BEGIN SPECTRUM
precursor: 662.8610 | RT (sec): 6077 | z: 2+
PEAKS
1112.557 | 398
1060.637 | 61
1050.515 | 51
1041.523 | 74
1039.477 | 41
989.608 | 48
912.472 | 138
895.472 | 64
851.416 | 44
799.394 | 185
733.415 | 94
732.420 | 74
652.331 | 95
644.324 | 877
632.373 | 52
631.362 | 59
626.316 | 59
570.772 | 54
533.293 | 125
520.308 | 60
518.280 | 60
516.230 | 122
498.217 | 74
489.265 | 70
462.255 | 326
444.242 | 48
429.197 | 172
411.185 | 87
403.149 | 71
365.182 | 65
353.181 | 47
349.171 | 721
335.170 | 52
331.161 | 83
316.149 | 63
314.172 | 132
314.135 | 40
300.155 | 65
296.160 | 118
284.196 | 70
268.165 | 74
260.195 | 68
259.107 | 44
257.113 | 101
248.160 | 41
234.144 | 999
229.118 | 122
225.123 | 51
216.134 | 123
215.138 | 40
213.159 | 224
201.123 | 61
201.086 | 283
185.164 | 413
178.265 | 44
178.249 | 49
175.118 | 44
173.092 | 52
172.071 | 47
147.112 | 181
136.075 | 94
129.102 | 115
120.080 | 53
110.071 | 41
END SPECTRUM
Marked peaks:
- y1, 147.112
- y4, 489.265
- y5, 652.331
- y6, 799.394
- y7, 912.472
- y8, 1041.523
- y9, 1112.557
- b2, 213.159
- b3, 284.196
- y1-H2O, 129.102
- a2, 185.164
- internal-AEL-H2O, 296.160
- internal-VAE, 300.155
- internal-AEL, 314.172
- imm(F), 120.080
- imm(Y), 136.075
Interpretation: LVAELFYNLDK, near certain
PTMs: none
Calculated monoisotopic mass: 1323.7075 Da
Share of listed intensity explained: 29%
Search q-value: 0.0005
Measured neutral mass: 1323.707 Da
Stretches of unproven order: L1-V2, N8-D10

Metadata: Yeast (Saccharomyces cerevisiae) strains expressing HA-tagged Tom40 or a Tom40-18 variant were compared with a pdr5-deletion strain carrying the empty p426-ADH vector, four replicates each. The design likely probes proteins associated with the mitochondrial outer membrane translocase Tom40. Sample details: organism: Saccharomyces cerevisiae. Protease used: trypsin. Precursors were fragmented using HCD.